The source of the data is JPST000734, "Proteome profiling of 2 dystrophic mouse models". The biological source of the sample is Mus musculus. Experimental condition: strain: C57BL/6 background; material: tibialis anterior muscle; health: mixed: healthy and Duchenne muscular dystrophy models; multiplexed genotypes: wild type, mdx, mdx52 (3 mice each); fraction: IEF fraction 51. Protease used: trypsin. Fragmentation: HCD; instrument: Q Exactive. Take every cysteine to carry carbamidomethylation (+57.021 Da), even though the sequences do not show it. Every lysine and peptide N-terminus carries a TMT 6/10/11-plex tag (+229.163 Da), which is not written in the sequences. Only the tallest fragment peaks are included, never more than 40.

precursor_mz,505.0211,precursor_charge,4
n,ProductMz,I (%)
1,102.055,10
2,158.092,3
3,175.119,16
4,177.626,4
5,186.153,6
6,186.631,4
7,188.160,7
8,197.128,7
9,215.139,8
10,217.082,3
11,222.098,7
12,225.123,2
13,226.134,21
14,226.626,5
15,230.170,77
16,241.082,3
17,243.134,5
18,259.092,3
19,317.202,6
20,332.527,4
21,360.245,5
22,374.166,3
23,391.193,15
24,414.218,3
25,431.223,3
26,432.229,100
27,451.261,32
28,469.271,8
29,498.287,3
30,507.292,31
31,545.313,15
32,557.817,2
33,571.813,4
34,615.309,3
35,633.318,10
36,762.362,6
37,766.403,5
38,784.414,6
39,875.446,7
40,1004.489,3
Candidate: Q[Deamidated]RAEAARELEELSER - moderate, 75% / QRAEAARELEELSER selected as M+1 - very weak, 10%
Source protein: Myosin-7B (Myh7b, A2AQP0); Species: Mus musculus
Ion assignments for the first candidate: 230.170: cleaved tag, 507.292: b7++, 175.119: y1, 391.193: y3, 102.055: imm. E, 633.318: y5, 875.446: y7, 762.362: y6, 571.813: b8++, 158.092: y1-NH3, 615.309: y5-H2O, 374.166: y3-NH3, 498.287: b2-NH3, 1004.489: y8